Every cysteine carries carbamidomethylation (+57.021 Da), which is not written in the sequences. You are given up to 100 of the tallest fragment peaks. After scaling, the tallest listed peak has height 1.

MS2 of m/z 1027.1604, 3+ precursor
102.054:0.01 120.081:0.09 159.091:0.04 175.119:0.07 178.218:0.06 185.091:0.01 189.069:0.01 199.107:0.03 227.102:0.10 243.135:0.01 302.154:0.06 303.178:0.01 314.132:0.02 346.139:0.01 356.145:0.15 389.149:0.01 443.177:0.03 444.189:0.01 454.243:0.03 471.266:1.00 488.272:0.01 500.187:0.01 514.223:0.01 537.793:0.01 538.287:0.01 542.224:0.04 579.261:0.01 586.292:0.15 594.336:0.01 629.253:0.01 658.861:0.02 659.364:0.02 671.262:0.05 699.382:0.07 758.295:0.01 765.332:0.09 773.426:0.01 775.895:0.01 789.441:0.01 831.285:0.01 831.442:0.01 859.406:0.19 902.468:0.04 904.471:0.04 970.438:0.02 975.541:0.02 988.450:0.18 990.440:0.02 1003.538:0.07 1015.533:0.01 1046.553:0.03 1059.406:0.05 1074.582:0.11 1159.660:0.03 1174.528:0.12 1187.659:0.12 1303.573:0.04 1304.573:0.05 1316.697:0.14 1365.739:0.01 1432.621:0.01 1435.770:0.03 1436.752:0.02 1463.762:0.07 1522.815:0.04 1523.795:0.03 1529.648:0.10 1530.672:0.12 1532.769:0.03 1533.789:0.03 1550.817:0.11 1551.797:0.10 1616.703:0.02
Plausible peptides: {"MGLLAFRDVALEFSPEEWECLDPAQR": "99%"}
Modified residues: only the fixed ones | Mass error: +0.5 ppm | Intensity explained: 93% | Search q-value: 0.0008 | Neutral mass: 3078.459 Da
Labelled peaks:
102.05: imm E
120.08: imm F
159.09: imm W
175.12: y1
185.09: internal SP
189.07: b2
199.11: internal PE-CO
227.10: internal PE
243.14: internal LE
302.15: b3
303.18: y2
314.13: internal SPE
356.15: internal PEE
389.15: internal CLD
443.18: internal SPEE
454.24: y4-NH3
471.27: y4
537.79: b10++
538.29: b10++ 13C
542.22: internal PEEW
579.26: y9-NH3++
586.29: y5
594.34: b11++
658.86: b12++
659.36: b12++ 13C
671.26: internal PEEWE
699.38: y6
765.33: y12++
775.90: b14++
789.44: b7
831.29: internal PEEWEC
859.41: y7
904.47: b8
970.44: y8-H2O
975.54: a9
988.45: y8
1003.54: b9
1074.58: b10
1159.66: a11
1174.53: y9
1187.66: b11
1303.57: y10
1304.57: y10 13C
1316.70: b12
1432.62: y11
1435.77: a13
1436.75: a13 13C
1463.76: b13
1522.82: a14
1523.80: a14 13C
1529.65: y12
1530.67: y12 13C
1532.77: b14-H2O
1533.79: b14-NH3
1550.82: b14
1551.80: b14 13C
1616.70: y13

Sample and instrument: Sample details: run type: standard; material: synthetic tryptic peptide pool. Spectra were acquired by HCD fragmentation; the instrument was Orbitrap Fusion ETD. These are synthetic peptides, not a digest.